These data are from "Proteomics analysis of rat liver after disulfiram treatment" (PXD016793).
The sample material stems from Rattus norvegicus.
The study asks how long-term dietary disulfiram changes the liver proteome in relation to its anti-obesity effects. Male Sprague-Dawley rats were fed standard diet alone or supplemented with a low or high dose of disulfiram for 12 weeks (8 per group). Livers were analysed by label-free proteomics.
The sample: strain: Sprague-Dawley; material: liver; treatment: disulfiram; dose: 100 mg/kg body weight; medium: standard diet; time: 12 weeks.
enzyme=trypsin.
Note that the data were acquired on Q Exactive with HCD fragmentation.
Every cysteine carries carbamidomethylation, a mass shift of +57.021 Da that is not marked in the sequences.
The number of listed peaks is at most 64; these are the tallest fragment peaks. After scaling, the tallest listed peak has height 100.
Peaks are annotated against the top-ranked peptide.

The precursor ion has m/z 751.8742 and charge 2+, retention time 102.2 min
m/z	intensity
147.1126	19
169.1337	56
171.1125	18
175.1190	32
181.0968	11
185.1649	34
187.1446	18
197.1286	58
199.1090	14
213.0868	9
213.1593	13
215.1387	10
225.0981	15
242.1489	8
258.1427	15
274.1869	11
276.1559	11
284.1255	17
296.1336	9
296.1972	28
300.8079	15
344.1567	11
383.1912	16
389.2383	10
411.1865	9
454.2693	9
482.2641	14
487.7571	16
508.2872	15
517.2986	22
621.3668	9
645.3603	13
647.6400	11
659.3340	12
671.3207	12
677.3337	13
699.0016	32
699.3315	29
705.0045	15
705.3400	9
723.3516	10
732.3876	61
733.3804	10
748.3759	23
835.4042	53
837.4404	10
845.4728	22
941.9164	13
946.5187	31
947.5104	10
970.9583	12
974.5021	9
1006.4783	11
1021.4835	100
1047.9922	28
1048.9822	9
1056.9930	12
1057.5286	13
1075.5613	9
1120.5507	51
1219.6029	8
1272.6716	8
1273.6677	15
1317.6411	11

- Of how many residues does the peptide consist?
  The peptide is 14 residues long.

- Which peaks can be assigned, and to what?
  175.1190  y1 +R
677.3337  y6
748.3759  y7 +A
835.4042  y8 +S
1021.4835  y9 +W
1120.5507  y10 +V
1219.6029  y11 +V
723.3516  y13(2+) +EP
284.1255  b3 +GEP
383.1912  b4 +V
482.2641  b5 +V
659.3340  y6-18
296.1972  internal-PVV

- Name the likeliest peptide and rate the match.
  GEPVVWSASGWTAR
Est. probability: 99%
Next best: -

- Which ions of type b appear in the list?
  b3, b4 and b5.

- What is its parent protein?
  Peptide deformylase (Pdf, F1LVY9), residues 185 to 198.

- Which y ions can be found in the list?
  y1, y6, y7, y8, y9, y10, y11 and y13.